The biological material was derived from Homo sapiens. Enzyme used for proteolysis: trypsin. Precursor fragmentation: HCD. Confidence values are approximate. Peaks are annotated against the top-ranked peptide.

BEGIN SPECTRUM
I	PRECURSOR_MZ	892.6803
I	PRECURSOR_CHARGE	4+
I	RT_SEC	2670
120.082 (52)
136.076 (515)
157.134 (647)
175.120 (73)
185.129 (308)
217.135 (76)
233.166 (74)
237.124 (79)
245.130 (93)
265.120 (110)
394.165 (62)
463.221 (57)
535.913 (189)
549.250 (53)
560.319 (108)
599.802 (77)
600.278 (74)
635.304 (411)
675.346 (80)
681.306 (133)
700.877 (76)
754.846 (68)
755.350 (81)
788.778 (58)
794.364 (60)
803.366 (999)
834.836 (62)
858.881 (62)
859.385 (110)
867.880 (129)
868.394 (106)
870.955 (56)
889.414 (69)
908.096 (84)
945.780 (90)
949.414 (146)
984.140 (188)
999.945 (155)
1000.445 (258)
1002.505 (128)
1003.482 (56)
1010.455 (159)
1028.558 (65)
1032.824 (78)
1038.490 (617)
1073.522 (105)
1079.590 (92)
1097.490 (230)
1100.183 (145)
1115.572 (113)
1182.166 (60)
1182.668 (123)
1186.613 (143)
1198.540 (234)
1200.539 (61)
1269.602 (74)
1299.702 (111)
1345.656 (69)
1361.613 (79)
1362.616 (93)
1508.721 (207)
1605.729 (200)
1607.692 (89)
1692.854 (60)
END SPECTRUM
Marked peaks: 120.08: Imm-F, 136.08: Imm-Y, 157.13: internal-AI-28, 175.12: y1, 185.13: internal-AI, 217.14: internal-PF-28, 237.12: internal-TY-28, 245.13: internal-PF, 265.12: internal-TY, 394.17: internal-TYE, 463.22: internal-AIYD, 535.91: y13^3, 549.25: y9^2, 560.32: y4, 675.35: y5, 681.31: y11^2, 754.85: y12^2, 755.35: y12^2 iso1, 794.36: y13-18^2, 803.37: y13^2, 858.88: y14-18^2, 859.39: y14-18^2 iso1, 867.88: y14^2, 908.10: y22^3, 949.41: y15^2, 984.14: y24^3, 999.95: y16^2, 1000.45: y16^2 iso1, 1003.48: b25^3, 1010.46: y8, 1038.49: y25^3, 1097.49: y9, 1198.54: y10, 1361.61: y11, 1362.62: y11 iso1, 1605.73: y13
Best candidate: [Carbamyl]-VKAIYDIERPDLITYEPFYTSGYDDKQER
Reliability: probable, 90%
Could also be: none
Molecular formula: C161H239N39O53 | Bond coverage: 15 of 28 | Neutral mass: 3566.692 Da